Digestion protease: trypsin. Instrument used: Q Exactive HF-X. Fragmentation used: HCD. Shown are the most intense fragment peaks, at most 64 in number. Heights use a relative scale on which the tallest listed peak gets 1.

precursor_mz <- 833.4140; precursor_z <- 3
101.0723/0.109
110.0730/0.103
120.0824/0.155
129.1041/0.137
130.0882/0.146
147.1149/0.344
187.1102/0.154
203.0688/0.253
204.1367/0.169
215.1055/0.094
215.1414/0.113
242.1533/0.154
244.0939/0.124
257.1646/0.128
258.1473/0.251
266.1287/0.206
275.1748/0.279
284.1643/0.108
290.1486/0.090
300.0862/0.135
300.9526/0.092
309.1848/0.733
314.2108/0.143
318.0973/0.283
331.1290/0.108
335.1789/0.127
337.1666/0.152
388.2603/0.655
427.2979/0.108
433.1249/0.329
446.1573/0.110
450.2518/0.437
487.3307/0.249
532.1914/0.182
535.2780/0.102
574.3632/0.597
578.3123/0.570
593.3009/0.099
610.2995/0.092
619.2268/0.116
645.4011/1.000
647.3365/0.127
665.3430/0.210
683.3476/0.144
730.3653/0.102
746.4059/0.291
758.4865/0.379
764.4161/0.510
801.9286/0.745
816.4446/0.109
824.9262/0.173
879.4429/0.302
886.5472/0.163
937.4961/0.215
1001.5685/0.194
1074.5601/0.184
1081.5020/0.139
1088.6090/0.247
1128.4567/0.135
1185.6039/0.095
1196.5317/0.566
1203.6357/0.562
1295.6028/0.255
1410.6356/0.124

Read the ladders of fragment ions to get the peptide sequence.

Precursor m/z 833.4140 at 3+ works out to 2497.220 Da neutral mass.

Starting from water plus a proton (19.018), the y series reads from the C-terminus:
y1 147.1149: +128.0971 = K
y2 275.1748: +128.0599 = Q
y3 388.2603: +113.0855 = L/I
y4 487.3307: +99.0704 = V
y5 574.3632: +87.0325 = S
y6 645.4011: +71.0379 = A
y7 758.4865: +113.0854 = L/I
y8 886.5472: +128.0607 = Q
y9 1001.5685: +115.0213 = D
y10 1088.6090: +87.0405 = S
y11 1203.6357: +115.0267 = D
From: last y ion; to: whole peptide (MH+); difference: 1294.59 = a stretch of undetermined residues

From the N-terminus, the b series, with one proton (1.007) as its origin:
b2 266.1287: +265.1214 = a gap that may be H + Q (this step gives no order)
b3 337.1666: +71.0379 = A
b4 450.2518: +113.0852 = L/I
b5 578.3123: +128.0605 = Q
b6 665.3430: +87.0307 = S
b7 764.4161: +99.0731 = V
b8 879.4429: +115.0268 = D
b10 1081.5020: +202.0591 = a gap that may be A + M, or C + V, or D + S (this step gives no order)
b11 1196.5317: +115.0297 = D
b12 1295.6028: +99.0711 = V
b13 1410.6356: +115.0328 = D

Result: [265.1214 Da]ALQSVD[202.0591 Da]DVDSDQLASVLQK, incomplete where a mass is shown. I and L are not distinguished.

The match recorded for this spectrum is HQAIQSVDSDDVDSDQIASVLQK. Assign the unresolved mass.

- HQ: calculated 265.117, observed 265.1214
- SD: calculated 202.059, observed 202.0591
Whole peptide: calculated 2497.193 Da, measured 2497.220.

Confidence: confident, 99%
Peaks accounted for: imm(Q) 101.0723, imm(H) 110.0730, y1-H2O 129.1041, y1-NH3 130.0882, y1 147.1149, internal-SV 187.1102, internal-DS 203.0688, internal-VD 215.1055, internal-IQ 242.1533, internal-DQ 244.0939, y2-H2O 257.1646, y2-NH3 258.1473, b2 266.1287, y2 275.1748, internal-DSD-H2O 300.0862, internal-DSD 318.0973, internal-SDQ 331.1290, b3 337.1666, y3 388.2603, internal-DSDD 433.1249, internal-DSDQ 446.1573, b4 450.2518, y4 487.3307, y5 574.3632, b5 578.3123, y6 645.4011, b6-H2O 647.3365, b6 665.3430, b7-H2O 746.4059, y7 758.4865, b7 764.4161, b8 879.4429, y8 886.5472, y9 1001.5685, b10 1081.5020, y10 1088.6090, b11 1196.5317, y11 1203.6357, b12 1295.6028, b13 1410.6356
Likely interfering peptide: TSLYQHGTLAM(ox)LMGK, 2+, precursor 833.93. Ions: y2 204.1367, y3 335.1789, b5 593.3009, b6 730.3653, y9 937.4961, y10 1074.5601